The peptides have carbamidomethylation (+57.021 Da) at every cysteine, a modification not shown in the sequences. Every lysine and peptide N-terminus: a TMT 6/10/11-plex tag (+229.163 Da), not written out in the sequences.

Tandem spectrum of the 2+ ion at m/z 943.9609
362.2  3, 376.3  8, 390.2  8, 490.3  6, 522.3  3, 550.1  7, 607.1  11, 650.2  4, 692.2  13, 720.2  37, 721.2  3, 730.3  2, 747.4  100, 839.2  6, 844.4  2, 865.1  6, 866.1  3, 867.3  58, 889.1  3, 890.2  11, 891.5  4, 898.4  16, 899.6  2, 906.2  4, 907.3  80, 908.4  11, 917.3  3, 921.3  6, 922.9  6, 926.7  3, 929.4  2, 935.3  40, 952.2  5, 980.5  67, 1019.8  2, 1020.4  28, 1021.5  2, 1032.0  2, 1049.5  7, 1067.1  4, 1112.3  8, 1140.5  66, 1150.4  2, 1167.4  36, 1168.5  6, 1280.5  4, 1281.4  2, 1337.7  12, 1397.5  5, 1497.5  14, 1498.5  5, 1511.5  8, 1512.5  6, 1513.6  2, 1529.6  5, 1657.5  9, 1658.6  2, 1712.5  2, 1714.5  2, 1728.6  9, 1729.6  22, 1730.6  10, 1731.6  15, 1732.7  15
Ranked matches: {"CCGLFICPCNK": "99%"}
Modifications: only the fixed ones | Formula: C74[13C]8H133N19[15N]2O21S4 | Theoretical neutral mass: 1885.9077 Da | Precursor mass error: -0.2 ppm | Cleavages seen: 10 of 10 | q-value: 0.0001 | Taxon: Mus musculus | Precursor neutral mass: 1885.907 Da
Annotated peaks: 362.2 a1; 376.3 y1; 390.2 b1; 490.3 y2; 550.1 b2; 607.1 b3; 650.2 y3; 692.2 a4; 720.2 b4; 721.2 b4 isotope; 730.3 y4-17; 747.4 y4; 839.2 a5; 867.3 b5; 890.2 y5-17; 907.3 y5; 908.4 y5 isotope; 935.3 parent-18^2+; 980.5 b6; 1020.4 y6; 1021.5 y6 isotope; 1112.3 a7; 1140.5 b7; 1167.4 y7; 1168.5 y7 isotope; 1280.5 y8; 1281.4 y8 isotope; 1337.7 y9; 1397.5 b9; 1497.5 y10; 1498.5 y10 isotope; 1511.5 b10; 1512.5 b10 isotope

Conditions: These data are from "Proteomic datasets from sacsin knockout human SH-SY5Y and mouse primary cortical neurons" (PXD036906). Sampled organism(s): Mus musculus. The study asks how loss of sacsin, the protein mutated in the inherited cerebellar ataxia ARSACS, causes cellular deficits. Sacsin knockout and wild type human SH-SY5Y cells and mouse primary cortical neurons were profiled by proteome, phosphoproteome, kinome and surfaceome analyses. The single run here is a TMT-multiplexed primary neuron proteome search result that combines both genotypes. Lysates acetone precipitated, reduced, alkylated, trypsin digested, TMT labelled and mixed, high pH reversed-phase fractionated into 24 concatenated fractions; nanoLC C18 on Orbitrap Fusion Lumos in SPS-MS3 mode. Protease for the digest: trypsin. Fragmentation: CID. Fragment tolerance: 0.5 m/z.